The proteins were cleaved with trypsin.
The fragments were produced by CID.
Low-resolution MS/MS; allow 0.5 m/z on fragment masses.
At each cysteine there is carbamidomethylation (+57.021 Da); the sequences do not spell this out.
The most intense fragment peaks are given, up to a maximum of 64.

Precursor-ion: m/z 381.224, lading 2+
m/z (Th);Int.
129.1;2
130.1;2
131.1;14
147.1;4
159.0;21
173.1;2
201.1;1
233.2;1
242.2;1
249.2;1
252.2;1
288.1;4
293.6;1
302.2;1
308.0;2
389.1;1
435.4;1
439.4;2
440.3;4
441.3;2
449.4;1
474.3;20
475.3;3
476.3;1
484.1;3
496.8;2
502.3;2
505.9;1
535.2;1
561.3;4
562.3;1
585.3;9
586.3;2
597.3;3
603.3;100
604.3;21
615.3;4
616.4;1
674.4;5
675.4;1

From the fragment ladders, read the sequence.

For precursor m/z 381.224 and charge 2+: neutral mass 760.433 Da.

The y ladder begins at 19.018 (water plus a proton) and is read from the C-terminus:
y1 147.1: +128.1 = K/Q
y? 474.3: +327.2 = unidentified residues
y? 603.3: +129.0 = E
y? 674.4: +71.1 = A
From the final y ion to the full peptide (MH+): 87.0 = S

b series (read from the N-terminus; start 1.007, a proton):
b2 159.0: +158.0 = perhaps A + S, or G + T (order unknown)
b3 288.1: +129.1 = E
b5 502.3: +214.2 = perhaps D + V, or L/I + T (order unknown)
b6 615.3: +113.0 = L/I
Difference between MH+ less water and the last b ion: 128.1 = K/Q

From these steps alone: SAE[214.2]L(K/Q). L = Leu or Ile.

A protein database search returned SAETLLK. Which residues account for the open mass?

214.2 = TL (calculated 214.132)
Whole peptide: calculated 760.433 Da, measured 760.433.

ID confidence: confident, 99%
Fragment matches:
y5: 603.3
b2: 159.0
y5 iso1: 604.3
y4: 474.3
a2: 131.1
y5-H2O: 585.3
y6: 674.4
b6: 615.3
y1: 147.1
b3: 288.1
y4 iso1: 475.3
b6-H2O: 597.3
b5-H2O: 484.1
b5: 502.3
y6 iso1: 675.4
b6 iso1: 616.4